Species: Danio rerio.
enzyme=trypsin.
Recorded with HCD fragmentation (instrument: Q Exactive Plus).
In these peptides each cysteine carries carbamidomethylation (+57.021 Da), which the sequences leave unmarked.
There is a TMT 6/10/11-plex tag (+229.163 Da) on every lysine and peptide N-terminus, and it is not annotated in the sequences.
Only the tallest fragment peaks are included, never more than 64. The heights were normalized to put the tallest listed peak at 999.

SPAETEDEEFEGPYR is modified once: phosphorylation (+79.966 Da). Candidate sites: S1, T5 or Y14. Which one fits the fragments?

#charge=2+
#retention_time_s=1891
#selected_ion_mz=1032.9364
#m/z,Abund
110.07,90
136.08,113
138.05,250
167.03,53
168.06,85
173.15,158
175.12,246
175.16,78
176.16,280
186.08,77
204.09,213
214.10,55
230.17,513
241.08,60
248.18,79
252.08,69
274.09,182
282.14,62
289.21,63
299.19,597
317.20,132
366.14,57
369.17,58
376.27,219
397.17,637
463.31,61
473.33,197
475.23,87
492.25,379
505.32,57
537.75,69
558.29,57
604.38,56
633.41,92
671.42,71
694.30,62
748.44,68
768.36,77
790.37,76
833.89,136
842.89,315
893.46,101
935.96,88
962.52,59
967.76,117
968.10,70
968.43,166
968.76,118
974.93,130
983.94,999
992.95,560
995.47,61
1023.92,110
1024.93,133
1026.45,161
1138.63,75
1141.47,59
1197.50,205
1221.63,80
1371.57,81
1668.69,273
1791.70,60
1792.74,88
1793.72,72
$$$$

The modification resides on S1; written in full, S(ph)PAETEDEEFEGPYR. The modification must be on S1, not on T5, to fit b1 at 397.17, y11 at 1371.57 and y14 at 1668.69. The modification must be on S1, not on Y14, to fit b1 at 397.17, y4 at 492.25 and y14 at 1668.69.

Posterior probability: 0.99
Marked peaks:
mz,ion
136.08,Imm-Y
175.12,y1
230.17,tag ion
369.17,a1
397.17,b1
475.23,y4-17
492.25,y4
694.30,b4
768.36,y6
983.94,parent-98^2
1023.92,parent-18^2
1026.45,y8
1141.47,y9
1371.57,y11
1668.69,y14